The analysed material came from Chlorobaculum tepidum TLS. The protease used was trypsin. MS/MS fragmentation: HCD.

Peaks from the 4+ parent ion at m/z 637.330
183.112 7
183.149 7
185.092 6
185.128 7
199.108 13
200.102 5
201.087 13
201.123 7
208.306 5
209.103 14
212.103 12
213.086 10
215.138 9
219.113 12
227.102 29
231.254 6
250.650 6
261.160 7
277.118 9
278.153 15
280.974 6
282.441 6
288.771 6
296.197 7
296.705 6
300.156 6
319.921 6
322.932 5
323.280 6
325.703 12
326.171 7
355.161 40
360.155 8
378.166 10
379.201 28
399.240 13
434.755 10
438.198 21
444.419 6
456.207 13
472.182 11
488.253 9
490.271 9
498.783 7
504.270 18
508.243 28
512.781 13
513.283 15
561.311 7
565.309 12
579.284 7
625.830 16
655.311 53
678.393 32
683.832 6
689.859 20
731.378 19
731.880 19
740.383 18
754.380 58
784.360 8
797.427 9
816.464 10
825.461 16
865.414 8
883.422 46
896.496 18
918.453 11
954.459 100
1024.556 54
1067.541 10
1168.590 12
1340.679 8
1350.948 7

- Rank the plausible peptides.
  AHKDLIFAQPEQTLAEVFETMK
Match confidence: almost certain

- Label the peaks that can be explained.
  278.15 y2+
379.20 y3+
508.24 y4+
655.31 y5+
754.38 y6+
883.42 y7+
954.46 y8+
1067.54 y9+
1168.59 y10+
209.10 b2+
565.31 b5+
678.39 b6+
825.46 b7+
896.50 b8+
1024.56 b9+
512.78 b9++
561.31 b10++
625.83 b11++
689.86 b12++
740.38 b13++
865.41 y7-H2O+
504.27 b9-NH3++
731.38 b13-H2O++
185.13 int LA
199.11 int PE-CO
200.10 int AQ
201.09 int AE
215.14 int TL
219.11 int FA
227.10 int PE
261.16 int IF
277.12 int FE
300.16 int AEV
355.16 int QPE
360.16 int FET-H2O
378.17 int FET
456.21 int PEQT
513.28 b9++ iso1
731.88 b13-H2O++ iso1